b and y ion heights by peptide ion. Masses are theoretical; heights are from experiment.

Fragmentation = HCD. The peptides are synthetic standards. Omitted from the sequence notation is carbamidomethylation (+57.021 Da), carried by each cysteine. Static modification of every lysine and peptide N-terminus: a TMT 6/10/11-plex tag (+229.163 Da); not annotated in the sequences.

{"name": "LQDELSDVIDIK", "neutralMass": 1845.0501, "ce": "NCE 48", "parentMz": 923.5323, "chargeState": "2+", "mz": [343.25,376.28,471.31,489.36,586.34,604.39,688.38,715.38,717.47,816.54,828.47,915.50,1018.60,1030.53,1129.59,1242.68,1357.70], "h": [7001,5497,3300,5600,9999,1200,400,4599,500,300,1200,600,100,3899,300,100,200], "assignment": ["b1","y1","b2","y2","b3","y3","y10(2+)","b4","y4","y5","b5","b6","y7","b7","b8","b9","b10"]}

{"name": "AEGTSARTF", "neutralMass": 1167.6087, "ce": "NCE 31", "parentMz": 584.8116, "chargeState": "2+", "mz": [166.09,267.13,301.21,423.24,430.25,451.75,487.27,494.27,502.27,581.30,588.32,675.35,682.35,739.37,746.39,868.42], "h": [1500,2900,2500,300,3401,9999,700,1000,3999,800,3000,4099,500,4799,3200,3501], "assignment": ["y1","y2","b1","y3","b2","b7(2+)","b3","y4","b8(2+)","y5","b4","b5","y6","y7","b6","y8"]}

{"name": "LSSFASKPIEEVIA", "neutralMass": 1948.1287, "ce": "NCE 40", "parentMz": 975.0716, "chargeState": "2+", "mz": [203.14,343.25,430.29,517.32,590.36,638.89,664.39,695.43,735.42,759.95,822.46,824.47,874.01,1127.69,1179.71], "h": [400,4799,2700,2600,8798,1100,2900,2600,3300,7001,2500,9999,1500,200,800], "assignment": ["y2","b1","b2","b3","b7(2+)","b8(2+)","b4","b9(2+)","b5","b10(2+)","b6","b11(2+)","b12(2+)","y8","b7"]}